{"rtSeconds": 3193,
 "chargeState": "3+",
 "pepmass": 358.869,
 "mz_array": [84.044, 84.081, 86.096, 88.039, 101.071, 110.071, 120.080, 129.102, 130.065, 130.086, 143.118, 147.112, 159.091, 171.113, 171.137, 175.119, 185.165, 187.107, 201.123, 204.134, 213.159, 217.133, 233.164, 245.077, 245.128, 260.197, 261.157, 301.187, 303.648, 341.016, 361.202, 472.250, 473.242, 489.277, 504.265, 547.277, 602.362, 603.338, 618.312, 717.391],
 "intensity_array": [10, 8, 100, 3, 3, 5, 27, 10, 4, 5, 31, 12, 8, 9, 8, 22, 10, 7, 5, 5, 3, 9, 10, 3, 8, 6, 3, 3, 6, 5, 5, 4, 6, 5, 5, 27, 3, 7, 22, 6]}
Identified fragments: 175.12 = y(1), 489.28 = y(3), 602.36 = y(4), 717.39 = y(5), 245.13 = b(2), 473.24 = b(4), 472.25 = y(3)-17, 217.13 = a(2), 233.16 = internal FL-28, 261.16 = internal FL, 84.04 = Imm-Q-17, 86.10 = Imm-L/I, 88.04 = Imm-D, 101.07 = Imm-Q, 120.08 = Imm-F
What it could be: {"PFLDIQK(+58.01)R": "likely"}
Observed mass: 1073.585 Da

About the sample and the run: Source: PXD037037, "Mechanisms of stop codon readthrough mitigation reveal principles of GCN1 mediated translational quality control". Organisms in this study: Caenorhabditis elegans and Homo sapiens. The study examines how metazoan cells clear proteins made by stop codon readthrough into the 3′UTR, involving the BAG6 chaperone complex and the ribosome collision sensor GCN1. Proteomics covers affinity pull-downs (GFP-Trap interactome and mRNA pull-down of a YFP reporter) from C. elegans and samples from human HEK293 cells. Proteins were subjected to digestion with trypsin. Recorded with HCD fragmentation (instrument: Q Exactive HF).